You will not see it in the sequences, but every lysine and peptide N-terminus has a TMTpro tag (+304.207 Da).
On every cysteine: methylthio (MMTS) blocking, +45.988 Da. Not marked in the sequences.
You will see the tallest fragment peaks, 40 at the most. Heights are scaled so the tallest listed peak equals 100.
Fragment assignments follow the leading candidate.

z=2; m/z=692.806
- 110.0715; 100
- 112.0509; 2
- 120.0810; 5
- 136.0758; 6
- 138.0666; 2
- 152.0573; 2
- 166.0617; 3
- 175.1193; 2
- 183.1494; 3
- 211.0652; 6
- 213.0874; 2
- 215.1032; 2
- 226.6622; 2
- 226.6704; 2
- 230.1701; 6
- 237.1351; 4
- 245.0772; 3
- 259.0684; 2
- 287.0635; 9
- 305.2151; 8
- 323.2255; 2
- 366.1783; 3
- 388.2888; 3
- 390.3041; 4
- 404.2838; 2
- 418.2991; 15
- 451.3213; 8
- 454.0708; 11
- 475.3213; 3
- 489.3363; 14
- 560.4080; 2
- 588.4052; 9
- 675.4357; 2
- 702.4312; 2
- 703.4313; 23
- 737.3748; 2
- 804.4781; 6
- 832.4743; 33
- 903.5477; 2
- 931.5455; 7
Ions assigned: 454.0708 y3 +HCC, 418.2991 b1 +I, 489.3363 b2 +A, 588.4052 b3 +V, 703.4313 b4 +D, 832.4743 b5 +E, 931.5455 b6 +V, 390.3041 a1, 560.4080 a3, 675.4357 a4, 804.4781 a5, 903.5477 a6, 215.1032 int. VD, 237.1351 int. VH, 245.0772 int. DE, 259.0684 int. HC-CO, 287.0635 int. HC, 366.1783 int. EVH, 110.0715 immonium H, 305.2151 intact tag
Proposed peptides:
#1 IAVDEVHCC - high, 95%
Mods: only the fixed ones
Elemental formula: C50[13C]7H94N12[15N]2O17S4
Calculated monoisotopic mass: 1383.5980 Da
Explained intensity: 80%
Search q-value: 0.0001
Species: Homo sapiens
Measured neutral mass: 1383.597 Da
Specificity: one end was not made by the enzyme
Order taken from the database: H7-C9

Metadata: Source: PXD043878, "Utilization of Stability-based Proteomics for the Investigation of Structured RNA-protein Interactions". Species: Homo sapiens. Experimental condition: strain: LNCaP; material: nuclear lysate. Cleavage enzyme: trypsin. MS2 spectra: HCD, acquired on Orbitrap Exploris 480.